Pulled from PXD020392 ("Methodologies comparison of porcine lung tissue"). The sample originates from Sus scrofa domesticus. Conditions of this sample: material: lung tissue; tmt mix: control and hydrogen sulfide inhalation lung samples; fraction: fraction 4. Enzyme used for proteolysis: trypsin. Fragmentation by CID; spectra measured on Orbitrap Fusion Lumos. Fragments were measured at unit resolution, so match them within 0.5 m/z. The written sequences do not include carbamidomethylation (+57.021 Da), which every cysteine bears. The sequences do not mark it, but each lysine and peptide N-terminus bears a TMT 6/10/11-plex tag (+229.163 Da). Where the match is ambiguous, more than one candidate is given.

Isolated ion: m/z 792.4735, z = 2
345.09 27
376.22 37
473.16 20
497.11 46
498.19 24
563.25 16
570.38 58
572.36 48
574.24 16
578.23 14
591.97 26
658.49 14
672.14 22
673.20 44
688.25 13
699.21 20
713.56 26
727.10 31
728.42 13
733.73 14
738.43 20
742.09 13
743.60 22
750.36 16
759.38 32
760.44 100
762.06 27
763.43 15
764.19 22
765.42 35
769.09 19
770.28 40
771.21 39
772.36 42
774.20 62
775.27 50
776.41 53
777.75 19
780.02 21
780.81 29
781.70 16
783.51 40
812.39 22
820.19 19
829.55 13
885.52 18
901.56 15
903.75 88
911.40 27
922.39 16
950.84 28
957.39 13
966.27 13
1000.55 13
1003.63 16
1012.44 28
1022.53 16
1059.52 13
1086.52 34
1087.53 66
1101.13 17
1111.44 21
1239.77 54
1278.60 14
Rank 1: DPQELVTPVK
Estimated probability: 0.99
Modifications: only the fixed ones
Molecular formula: C66[13C]8H124N14[15N]2O21
Monoisotopic mass: 1582.9336 Da
Precursor error: -0.7 ppm
Matched intensity: 25%
Bond coverage: 7 of 9
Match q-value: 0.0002
Marked peaks: {"345.09": "b1", "376.22": "y1", "570.38": "b3", "572.36": "y3", "673.20": "y4", "699.21": "b4", "772.36": "y5", "783.51": "prec-H2O²⁺", "812.39": "b5", "885.52": "y6", "911.40": "b6", "1012.44": "b7", "1239.77": "y9"}